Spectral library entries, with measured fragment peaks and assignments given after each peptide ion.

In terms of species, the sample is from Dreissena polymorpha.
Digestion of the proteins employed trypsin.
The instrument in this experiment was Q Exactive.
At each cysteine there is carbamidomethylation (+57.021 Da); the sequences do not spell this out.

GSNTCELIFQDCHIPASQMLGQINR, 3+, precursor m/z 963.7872
m/z=1214.630, I=100 = y_11
m/z=801.332, I=14
m/z=1327.715, I=10 = y_12
m/z=587.326, I=8 = y_5
m/z=914.416, I=8
m/z=773.334, I=8
m/z=688.246, I=7
m/z=1046.546, I=7 = y_9
m/z=388.220, I=6
m/z=1007.985, I=6 = y_17++
m/z=1307.694, I=6
m/z=1197.612, I=6 = y_11-NH3
m/z=831.456, I=6 = y_7
m/z=700.404, I=5 = y_6
m/z=403.162, I=5 = int. CEL
m/z=360.150, I=5 = b_4
m/z=249.159, I=4
m/z=916.537, I=4
m/z=660.247, I=4
m/z=1464.754, I=4 = y_13
m/z=959.502, I=4 = y_8
m/z=290.079, I=4 = int. CE
m/z=342.141, I=4 = b_4-H2O
m/z=277.155, I=4
m/z=276.166, I=4
m/z=745.289, I=4 = b_7-NH3
m/z=216.098, I=3 = int. NT
m/z=1117.573, I=3 = y_10
m/z=413.124, I=3 = int. DCH
m/z=886.418, I=3
m/z=850.456, I=3
m/z=201.124, I=3
m/z=1293.540, I=3
m/z=1101.591, I=3
m/z=1064.523, I=3 = y_18++
m/z=262.085, I=3 = int. TC
m/z=1316.573, I=3
m/z=1077.582, I=3
m/z=813.389, I=3
m/z=1206.628, I=3
m/z=1043.473, I=3
m/z=315.129, I=3
m/z=298.097, I=3 = int. CH
m/z=750.412, I=3
m/z=1156.541, I=3
m/z=1027.500, I=3
m/z=1196.613, I=3 = y_11-H2O
m/z=887.434, I=3
m/z=942.804, I=3
m/z=744.309, I=2 = b_7-H2O
m/z=411.184, I=2 = int. CHI
m/z=1624.804, I=2 = y_14
m/z=1185.585, I=2 = y_20++
m/z=541.188, I=2
m/z=1122.084, I=2
m/z=1203.493, I=2
m/z=289.162, I=2 = y_2
m/z=1186.101, I=2
m/z=524.157, I=2
m/z=1739.808, I=2 = y_15
m/z=1406.635, I=2
m/z=1121.067, I=2 = y_19++
m/z=526.201, I=2
m/z=1179.508, I=2
m/z=516.316, I=1
m/z=727.277, I=1
m/z=223.155, I=1
m/z=1740.842, I=1
m/z=505.170, I=1 = int. NTCE
m/z=942.473, I=1 = y_8-NH3
m/z=1178.492, I=1
m/z=812.904, I=1 = y_14++
m/z=2014.970, I=1 = y_17
m/z=1265.625, I=1 = y_21++
m/z=631.211, I=1 = b_6-H2O
m/z=504.215, I=1 = int. TCEL
m/z=858.386, I=1
m/z=857.393, I=1 = b_8-H2O
m/z=198.087, I=1 = int. NT-H2O
m/z=958.485, I=1
m/z=1121.552, I=1
m/z=1420.743, I=1
m/z=243.134, I=1 = int. EL
m/z=288.203, I=1
m/z=1034.520, I=1
m/z=1028.517, I=1 = y_9-H2O
m/z=1180.582, I=1
m/z=213.086, I=1
m/z=1163.549, I=1
Certainty: 99%

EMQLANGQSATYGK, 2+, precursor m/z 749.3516
m/z=371.137, I=100 = b_3-H2O
m/z=129.102, I=89 = y_1-H2O
m/z=996.475, I=75 = y_10
m/z=925.439, I=54 = y_9
m/z=110.072, I=47
m/z=204.134, I=42 = y_2
m/z=185.092, I=42
m/z=811.404, I=41 = y_8
m/z=167.082, I=41
m/z=1183.579, I=40
m/z=389.148, I=38 = b_3
m/z=243.079, I=37 = b_2-H2O
m/z=626.312, I=36 = y_6
m/z=175.119, I=35
m/z=233.095, I=34 = a_2
m/z=468.242, I=33 = y_4
m/z=1109.553, I=33 = y_11
m/z=147.113, I=31 = y_1
m/z=200.103, I=29
m/z=367.198, I=29 = y_3
m/z=484.222, I=24 = b_4-H2O
m/z=596.300, I=24
m/z=260.106, I=24 = int. MQ
m/z=908.415, I=22 = y_9-NH3
m/z=183.076, I=14
m/z=136.075, I=14 = Imm-Y
m/z=592.290, I=13
m/z=743.369, I=13
m/z=433.239, I=13
m/z=215.084, I=13
m/z=979.446, I=12 = y_10-NH3
m/z=982.470, I=12
m/z=130.087, I=12 = y_1-NH3
m/z=802.446, I=11
m/z=1298.596, I=11
m/z=999.505, I=11
m/z=261.090, I=10 = b_2
m/z=120.081, I=9
m/z=214.153, I=9 = int. QL-CO
m/z=539.285, I=9 = y_5
m/z=242.150, I=9 = int. QL
m/z=258.145, I=9
m/z=197.128, I=8
m/z=740.856, I=8
m/z=560.312, I=8
m/z=441.204, I=8
m/z=885.490, I=8
m/z=649.808, I=8
m/z=362.201, I=7
m/z=315.130, I=7
m/z=244.094, I=7
m/z=201.086, I=7
m/z=127.087, I=7
Certainty: 99%

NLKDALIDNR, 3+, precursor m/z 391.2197
m/z=86.097, I=100 = Imm-L/I
m/z=149.023, I=92
m/z=569.341, I=45
m/z=285.174, I=42
m/z=289.162, I=35 = y_2
m/z=185.165, I=26
m/z=472.288, I=25
m/z=404.189, I=19 = y_3
m/z=136.076, I=17
m/z=175.119, I=17 = y_1
m/z=167.034, I=17
m/z=84.081, I=17 = Imm-K-NH3
m/z=129.102, I=14
m/z=517.273, I=12 = y_4
m/z=195.088, I=11
m/z=120.081, I=9
m/z=542.294, I=8 = b_5
m/z=272.172, I=8
m/z=371.242, I=8
m/z=272.135, I=7 = y_2-NH3
m/z=170.060, I=7
m/z=255.145, I=7
m/z=200.139, I=7 = a_2
m/z=110.071, I=7
m/z=199.108, I=6
m/z=147.113, I=6
m/z=171.113, I=5
m/z=130.087, I=5
m/z=213.160, I=5
m/z=193.097, I=5
m/z=303.213, I=5
m/z=655.376, I=4 = b_6
m/z=158.093, I=4 = y_1-NH3
m/z=167.092, I=4
m/z=84.045, I=4
m/z=428.254, I=4 = int. LKDA
m/z=178.061, I=4
m/z=551.323, I=3
m/z=159.092, I=3
m/z=218.150, I=3
m/z=112.087, I=3 = Imm-R-NH3
m/z=329.182, I=3
m/z=88.040, I=3 = Imm-D
m/z=454.233, I=3 = b_4-NH3
m/z=181.097, I=3
m/z=87.056, I=3 = a_1
m/z=228.134, I=3 = b_2
m/z=280.167, I=3
m/z=525.265, I=3 = b_5-NH3
m/z=104.053, I=3
m/z=701.376, I=3
m/z=865.461, I=3
m/z=456.254, I=3
m/z=459.291, I=3
m/z=201.123, I=3
m/z=346.207, I=2
m/z=101.071, I=2
m/z=471.256, I=2 = b_4
m/z=328.198, I=2
m/z=226.119, I=2
m/z=255.111, I=2
m/z=199.181, I=1
m/z=155.118, I=1
m/z=315.165, I=1 = int. KDA
m/z=590.333, I=1
m/z=482.274, I=1
m/z=183.113, I=1
m/z=132.081, I=1
m/z=438.233, I=1
m/z=122.071, I=1
m/z=189.086, I=1
m/z=552.315, I=1
m/z=157.109, I=1 = y_1-H2O
m/z=102.056, I=1
m/z=387.166, I=1 = y_3-NH3
m/z=342.156, I=1
m/z=276.136, I=1
m/z=375.200, I=1
m/z=183.150, I=1
m/z=242.149, I=1
m/z=286.149, I=1
m/z=249.161, I=1
m/z=376.487, I=1
m/z=339.201, I=1 = b_3-NH3
m/z=583.290, I=1
m/z=175.135, I=1
m/z=244.129, I=1
m/z=130.065, I=1
m/z=361.814, I=1
m/z=259.141, I=1 = y_4++
m/z=816.428, I=1 = y_7
m/z=115.087, I=1
m/z=308.171, I=1
m/z=553.302, I=1
m/z=334.123, I=1
m/z=154.050, I=1
Certainty: 99%

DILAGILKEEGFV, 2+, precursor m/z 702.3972
m/z=201.123, I=100 = a_2
m/z=229.118, I=87 = b_2
m/z=120.081, I=75 = Imm-F
m/z=129.102, I=35
m/z=342.202, I=31 = b_3
m/z=242.150, I=19 = int. LAG
m/z=708.354, I=19 = y_6
m/z=470.261, I=18 = b_5
m/z=991.541, I=18 = y_9
m/z=821.441, I=15 = y_7
m/z=591.278, I=14
m/z=136.076, I=14
m/z=242.186, I=13 = int. LK
m/z=177.102, I=11 = int. GF-CO
m/z=704.361, I=11
m/z=1062.577, I=11 = y_10
m/z=118.087, I=11 = y_1
m/z=357.176, I=10
m/z=355.234, I=9 = int. ILAG
m/z=327.238, I=9
m/z=185.128, I=8 = int. LA
m/z=157.133, I=8 = int. LA-CO
m/z=583.344, I=7 = b_6
m/z=670.372, I=7
m/z=1139.623, I=7 = b_11
m/z=945.501, I=7
m/z=265.154, I=7 = y_2
m/z=612.367, I=7
m/z=874.461, I=6
m/z=442.267, I=6 = a_5
m/z=199.180, I=6 = int. IL-CO
m/z=217.136, I=6
m/z=175.119, I=6
m/z=297.180, I=6
m/z=413.239, I=6 = b_4
m/z=172.115, I=6
m/z=205.096, I=6 = int. GF
m/z=541.332, I=6
m/z=110.071, I=6
m/z=143.118, I=6 = int. GI-CO
m/z=727.402, I=6
m/z=741.416, I=5
m/z=147.113, I=5
m/z=911.517, I=5
m/z=159.091, I=5
m/z=1063.564, I=5
m/z=130.086, I=5
m/z=156.102, I=5
m/z=227.175, I=3 = int. IL
m/z=555.349, I=3 = a_6
m/z=417.175, I=3
m/z=696.423, I=3 = b_7
m/z=104.053, I=3
m/z=127.086, I=3
m/z=1058.591, I=3
m/z=183.113, I=3
m/z=371.231, I=3 = int. LKE
m/z=557.297, I=3
m/z=141.102, I=3
m/z=452.249, I=3 = b_5-H2O
m/z=258.144, I=3 = int. KE
m/z=171.113, I=3 = int. GI
m/z=798.436, I=3
m/z=383.227, I=3
m/z=303.176, I=2
m/z=425.241, I=2
m/z=387.187, I=2 = int. KEE
m/z=444.209, I=2 = int. KEEG
m/z=326.206, I=2
m/z=831.401, I=2
m/z=412.290, I=2 = int. GILK
m/z=103.054, I=2
m/z=573.273, I=2
m/z=324.192, I=2 = b_3-H2O
m/z=523.323, I=2
m/z=934.528, I=2 = y_8
m/z=102.055, I=2 = Imm-E
m/z=690.343, I=2 = y_6-H2O
m/z=468.311, I=2
m/z=228.133, I=2
m/z=284.197, I=2 = int. GIL
m/z=133.043, I=2
m/z=676.362, I=2
m/z=1176.646, I=2
m/z=725.450, I=2
m/z=917.511, I=2
m/z=197.128, I=2
m/z=240.134, I=2 = int. KE-H2O
m/z=300.156, I=2
m/z=213.087, I=2
m/z=316.112, I=2 = int. EEG
m/z=226.120, I=2
m/z=286.139, I=2
m/z=314.136, I=2
m/z=261.155, I=2
m/z=209.164, I=2
m/z=538.321, I=2
m/z=213.124, I=2
m/z=445.167, I=2
m/z=187.070, I=2 = int. EG
Certainty: 90%

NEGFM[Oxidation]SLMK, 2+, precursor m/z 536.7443
m/z=86.097, I=100 = Imm-L/I
m/z=110.072, I=84
m/z=299.061, I=78
m/z=129.102, I=48 = y_1-H2O
m/z=120.081, I=48 = Imm-F
m/z=102.055, I=43 = Imm-E
m/z=136.075, I=40
m/z=216.098, I=37 = a_2
m/z=88.040, I=36
m/z=84.081, I=35 = Imm-K-NH3
m/z=147.113, I=34 = y_1
m/z=175.119, I=29
m/z=765.397, I=25 = y_7-CH4SO
m/z=104.053, I=24 = Imm-M
m/z=84.045, I=24 = Imm-E-H2O
m/z=87.056, I=23 = a_1
m/z=223.155, I=22
m/z=244.093, I=19 = b_2
m/z=829.392, I=19 = y_7
m/z=415.038, I=19
m/z=167.055, I=19
m/z=130.086, I=19 = y_1-NH3
m/z=199.072, I=19
m/z=226.083, I=18 = b_2-H2O
m/z=159.091, I=17
m/z=671.345, I=16
m/z=278.153, I=16 = y_2
m/z=288.134, I=16
m/z=251.150, I=15
m/z=478.271, I=14 = y_4
m/z=185.056, I=12
m/z=130.065, I=12
m/z=173.129, I=12
m/z=260.140, I=12 = y_2-H2O
m/z=795.375, I=12
m/z=585.370, I=11
m/z=101.071, I=11
m/z=171.076, I=11
m/z=958.427, I=10 = y_8
m/z=625.302, I=10 = y_5
m/z=675.353, I=10
m/z=359.028, I=10
m/z=213.356, I=9
m/z=201.123, I=9
m/z=223.108, I=9
m/z=550.281, I=9
m/z=157.060, I=9
m/z=129.066, I=8
m/z=149.074, I=8
m/z=181.060, I=8
m/z=338.182, I=8
m/z=794.359, I=8
m/z=780.337, I=8
m/z=561.302, I=8 = y_5-CH4SO
m/z=344.974, I=8
m/z=503.254, I=7
m/z=249.160, I=7
m/z=655.394, I=7
m/z=827.423, I=7
m/z=374.100, I=7
m/z=632.299, I=7
m/z=663.329, I=6
m/z=239.094, I=6
m/z=272.172, I=6
m/z=344.124, I=4
m/z=904.422, I=4
m/z=149.044, I=4
m/z=708.375, I=4 = y_6-CH4SO
m/z=127.087, I=4
m/z=227.065, I=4 = b_2-NH3
m/z=158.092, I=4
m/z=187.107, I=4
m/z=213.381, I=4
m/z=133.042, I=4
m/z=968.407, I=4
m/z=303.176, I=4
m/z=178.135, I=4
m/z=223.063, I=3
m/z=940.360, I=3
m/z=665.304, I=3
m/z=772.376, I=3 = y_6
m/z=484.714, I=3
m/z=228.134, I=3
m/z=130.049, I=3
m/z=138.066, I=3
m/z=157.134, I=3
m/z=532.185, I=3
m/z=281.052, I=3
m/z=779.364, I=3
m/z=112.087, I=3
m/z=421.153, I=3
m/z=619.292, I=3
m/z=267.060, I=3
m/z=115.087, I=3
m/z=198.086, I=3
m/z=804.403, I=3
m/z=680.344, I=3
m/z=155.082, I=3
m/z=895.451, I=3
m/z=249.123, I=3
Certainty: 99%

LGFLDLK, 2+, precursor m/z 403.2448
m/z=86.097, I=100 = Imm-L/I
m/z=260.197, I=25 = y_2
m/z=120.081, I=24 = Imm-F
m/z=147.113, I=13 = y_1
m/z=692.397, I=12 = y_6
m/z=433.208, I=11 = int. GFLD
m/z=129.102, I=11 = y_1-H2O
m/z=375.225, I=8 = y_3
m/z=205.097, I=7 = int. GF
m/z=376.185, I=7 = int. FLD
m/z=171.113, I=7 = b_2
m/z=488.308, I=6 = y_4
m/z=143.118, I=6 = a_2
m/z=177.103, I=6 = int. GF-CO
m/z=318.181, I=5 = b_3
m/z=84.081, I=5 = Imm-K-NH3
m/z=635.373, I=4 = y_5
m/z=213.001, I=4
m/z=233.165, I=4 = int. FL-CO
m/z=242.186, I=3 = y_2-H2O
m/z=229.118, I=3 = int. LD
m/z=273.160, I=3
m/z=130.086, I=3 = y_1-NH3
m/z=286.138, I=2
m/z=261.160, I=2 = int. FL
m/z=518.292, I=2
m/z=546.290, I=1 = b_5
m/z=213.026, I=1
m/z=405.213, I=1
m/z=261.197, I=1
Certainty: 99%